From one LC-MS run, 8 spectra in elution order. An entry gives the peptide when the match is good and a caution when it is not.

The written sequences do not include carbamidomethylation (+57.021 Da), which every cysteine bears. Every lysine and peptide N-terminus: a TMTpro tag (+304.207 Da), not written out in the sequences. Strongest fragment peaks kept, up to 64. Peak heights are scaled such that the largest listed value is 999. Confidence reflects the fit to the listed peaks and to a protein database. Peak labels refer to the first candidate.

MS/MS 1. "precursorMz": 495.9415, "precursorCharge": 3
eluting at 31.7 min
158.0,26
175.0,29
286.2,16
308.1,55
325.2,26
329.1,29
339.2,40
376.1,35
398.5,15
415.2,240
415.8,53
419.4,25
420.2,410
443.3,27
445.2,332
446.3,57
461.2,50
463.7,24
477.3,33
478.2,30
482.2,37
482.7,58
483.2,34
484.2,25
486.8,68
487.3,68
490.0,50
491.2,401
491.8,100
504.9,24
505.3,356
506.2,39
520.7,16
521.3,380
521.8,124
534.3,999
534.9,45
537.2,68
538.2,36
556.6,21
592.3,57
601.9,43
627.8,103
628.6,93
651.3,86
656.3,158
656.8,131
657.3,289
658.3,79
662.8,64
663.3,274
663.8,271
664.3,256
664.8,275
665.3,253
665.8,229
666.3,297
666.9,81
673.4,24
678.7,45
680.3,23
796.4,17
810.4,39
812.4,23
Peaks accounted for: y(1)+ (175.0), y(5)+ (445.2), y(7)+ (657.3), y(10)++ (491.2), b(1)+ (376.1), b(2)+ (505.3), b(4)+ (673.4), b(5)++ (415.2), b(7)++ (521.3), b(9)++ (592.3), b(10)++ (627.8), b(11)++ (656.3), b(2)-H2O+ (487.3), a(2)+ (477.3), y(5)+ isotope (446.3), b(2)+ isotope (506.2), y(7)+ isotope (658.3)
Proposed peptide: AEPARPDAAAGR
ID confidence: 99%
Species: Streptomyces formicae
Measured neutral mass: 1484.803 Da
Order not shown by the fragments: P3-A4, P6-D7

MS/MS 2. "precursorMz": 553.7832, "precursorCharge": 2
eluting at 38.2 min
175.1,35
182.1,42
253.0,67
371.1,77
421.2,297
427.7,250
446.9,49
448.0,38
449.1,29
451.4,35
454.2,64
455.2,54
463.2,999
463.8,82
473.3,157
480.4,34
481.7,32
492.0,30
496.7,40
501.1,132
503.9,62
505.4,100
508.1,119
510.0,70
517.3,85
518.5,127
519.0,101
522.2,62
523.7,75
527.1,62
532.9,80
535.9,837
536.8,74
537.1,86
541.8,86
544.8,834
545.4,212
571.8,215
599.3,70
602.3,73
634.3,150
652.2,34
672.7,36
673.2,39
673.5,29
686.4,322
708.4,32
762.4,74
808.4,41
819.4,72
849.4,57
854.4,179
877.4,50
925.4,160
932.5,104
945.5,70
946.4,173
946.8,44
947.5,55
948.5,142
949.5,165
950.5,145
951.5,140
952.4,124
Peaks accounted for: none
Proposed peptide: unidentified
Measured neutral mass: 1105.552 Da

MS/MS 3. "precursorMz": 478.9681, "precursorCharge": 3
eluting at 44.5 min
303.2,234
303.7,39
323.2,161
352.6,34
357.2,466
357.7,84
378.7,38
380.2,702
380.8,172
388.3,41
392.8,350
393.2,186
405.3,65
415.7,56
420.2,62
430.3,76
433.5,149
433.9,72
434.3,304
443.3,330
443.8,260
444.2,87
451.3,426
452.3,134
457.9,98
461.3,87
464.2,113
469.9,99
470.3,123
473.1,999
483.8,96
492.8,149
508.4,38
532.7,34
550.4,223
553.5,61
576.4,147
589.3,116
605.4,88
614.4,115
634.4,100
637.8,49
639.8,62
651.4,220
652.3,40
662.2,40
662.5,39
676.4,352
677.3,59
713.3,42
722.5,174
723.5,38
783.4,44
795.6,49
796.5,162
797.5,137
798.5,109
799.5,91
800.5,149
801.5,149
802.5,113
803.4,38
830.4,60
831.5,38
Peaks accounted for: y(1)+ (451.3), y(2)+ (550.4), y(3)+ (651.4), y(4)+ (722.5), y(5)++ (430.3), b(3)+ (576.4), b(4)++ (357.2), b(5)++ (392.8), b(6)++ (443.3), b(7)++ (492.8), y(3)-NH3+ (634.4), b(7)-H2O++ (483.8), b(6)-H2O++ or y(1)-NH3+ (434.3), prec-H2O+++ (473.1), y(1)+ isotope (452.3), y(3)+ isotope (652.3), y(4)+ isotope (723.5)
Proposed peptide: ATVHATVK
ID confidence: 70%
Could also be: something else [30%]
Measured neutral mass: 1433.882 Da

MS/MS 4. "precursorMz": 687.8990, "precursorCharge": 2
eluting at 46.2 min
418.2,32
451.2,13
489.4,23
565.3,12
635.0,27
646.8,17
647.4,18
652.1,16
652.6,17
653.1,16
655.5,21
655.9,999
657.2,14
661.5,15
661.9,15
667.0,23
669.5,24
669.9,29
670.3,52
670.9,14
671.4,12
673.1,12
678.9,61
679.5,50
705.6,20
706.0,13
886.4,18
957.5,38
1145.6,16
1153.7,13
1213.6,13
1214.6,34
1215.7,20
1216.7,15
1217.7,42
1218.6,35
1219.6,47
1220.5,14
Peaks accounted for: y(6)+ (957.5), b(1)+ (418.2), b(2)+ (489.4), prec-H2O++ (678.9)
Proposed peptide: LASNSM(+15.99)K
ID confidence: 45%
Could also be: something else [55%]
Measured neutral mass: 1373.783 Da

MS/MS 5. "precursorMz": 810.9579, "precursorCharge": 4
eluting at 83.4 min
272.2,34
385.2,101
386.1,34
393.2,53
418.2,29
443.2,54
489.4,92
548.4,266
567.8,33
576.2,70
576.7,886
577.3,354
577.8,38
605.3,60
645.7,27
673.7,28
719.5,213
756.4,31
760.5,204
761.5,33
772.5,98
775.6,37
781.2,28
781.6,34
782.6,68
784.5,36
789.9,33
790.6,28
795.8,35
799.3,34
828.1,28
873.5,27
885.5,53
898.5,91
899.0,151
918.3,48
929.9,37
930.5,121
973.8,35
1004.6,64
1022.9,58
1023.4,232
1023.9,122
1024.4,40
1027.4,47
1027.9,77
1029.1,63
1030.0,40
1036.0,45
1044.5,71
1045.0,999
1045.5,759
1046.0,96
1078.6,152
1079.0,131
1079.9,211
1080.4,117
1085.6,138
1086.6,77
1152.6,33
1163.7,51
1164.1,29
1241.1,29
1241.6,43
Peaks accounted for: none
Proposed peptide: unassigned
Measured neutral mass: 3239.802 Da

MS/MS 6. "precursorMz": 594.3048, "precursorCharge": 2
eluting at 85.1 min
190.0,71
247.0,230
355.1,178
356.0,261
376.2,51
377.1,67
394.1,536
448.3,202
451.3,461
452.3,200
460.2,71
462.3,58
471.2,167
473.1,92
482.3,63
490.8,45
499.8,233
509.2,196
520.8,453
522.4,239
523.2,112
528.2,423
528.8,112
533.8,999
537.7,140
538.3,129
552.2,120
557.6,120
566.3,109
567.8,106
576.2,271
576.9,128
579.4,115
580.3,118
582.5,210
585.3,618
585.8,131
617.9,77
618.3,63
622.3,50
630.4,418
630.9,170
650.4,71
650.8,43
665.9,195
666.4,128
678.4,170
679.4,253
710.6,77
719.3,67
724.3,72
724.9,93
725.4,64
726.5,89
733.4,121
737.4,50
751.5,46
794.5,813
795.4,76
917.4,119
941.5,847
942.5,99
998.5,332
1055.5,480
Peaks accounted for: y(4)+ (582.5), y(5)+ (679.4), b(2)+ (509.2), y(6)-NH3+ (719.3), prec-H2O++ (585.3)
Proposed peptide: FGPEYDR
ID confidence: 25%
Could also be: something else [75%]
Measured neutral mass: 1186.595 Da

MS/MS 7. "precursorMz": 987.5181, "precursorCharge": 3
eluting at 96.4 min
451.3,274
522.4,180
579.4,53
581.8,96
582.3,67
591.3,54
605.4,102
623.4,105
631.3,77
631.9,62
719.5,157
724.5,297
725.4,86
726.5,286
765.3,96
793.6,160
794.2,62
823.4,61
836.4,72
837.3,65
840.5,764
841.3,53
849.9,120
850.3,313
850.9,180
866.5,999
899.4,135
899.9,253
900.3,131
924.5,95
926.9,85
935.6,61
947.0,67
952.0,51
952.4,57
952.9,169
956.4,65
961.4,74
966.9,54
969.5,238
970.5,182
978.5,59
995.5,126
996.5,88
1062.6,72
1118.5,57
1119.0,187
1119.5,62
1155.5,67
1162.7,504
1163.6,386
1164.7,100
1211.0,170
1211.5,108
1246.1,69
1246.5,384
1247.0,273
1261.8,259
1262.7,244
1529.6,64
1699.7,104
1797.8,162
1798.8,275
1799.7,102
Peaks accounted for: none
Proposed peptide: no peptide assigned
Measured neutral mass: 2959.532 Da

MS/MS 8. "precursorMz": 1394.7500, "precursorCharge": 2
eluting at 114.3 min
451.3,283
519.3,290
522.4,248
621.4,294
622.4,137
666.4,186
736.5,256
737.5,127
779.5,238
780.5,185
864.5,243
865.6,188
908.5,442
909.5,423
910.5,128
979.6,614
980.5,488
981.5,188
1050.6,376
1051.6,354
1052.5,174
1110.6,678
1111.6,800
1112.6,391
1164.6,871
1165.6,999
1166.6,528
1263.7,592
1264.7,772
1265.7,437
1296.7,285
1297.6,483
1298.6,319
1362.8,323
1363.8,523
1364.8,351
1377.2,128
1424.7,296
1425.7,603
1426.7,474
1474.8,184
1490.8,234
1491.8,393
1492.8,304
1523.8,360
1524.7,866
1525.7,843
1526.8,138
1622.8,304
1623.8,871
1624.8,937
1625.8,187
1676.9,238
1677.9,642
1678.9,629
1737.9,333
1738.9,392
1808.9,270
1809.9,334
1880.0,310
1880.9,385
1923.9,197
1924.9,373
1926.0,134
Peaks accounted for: none
Proposed peptide: MGEWLARVLERM(+15.99)AADPLTPVGR
ID confidence: 35%
Could also be: M(+15.99)GEWLARVLERMAADPLTPVGR [10%]; something else [55%]
The doubt is over which residue is modified.
Measured neutral mass: 2787.485 Da

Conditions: The sample material stems from Streptomyces formicae. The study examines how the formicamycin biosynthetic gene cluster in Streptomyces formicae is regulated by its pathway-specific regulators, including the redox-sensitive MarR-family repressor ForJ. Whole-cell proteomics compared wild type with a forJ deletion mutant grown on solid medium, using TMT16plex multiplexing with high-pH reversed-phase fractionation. Recorded for this sample: material: whole-cell biomass; medium: SFM agar; time: 5 days growth. The sample was digested using trypsin. Note that the data were acquired on Orbitrap Eclipse with CID fragmentation. Fragment masses are of low resolution, good to about 0.5 m/z.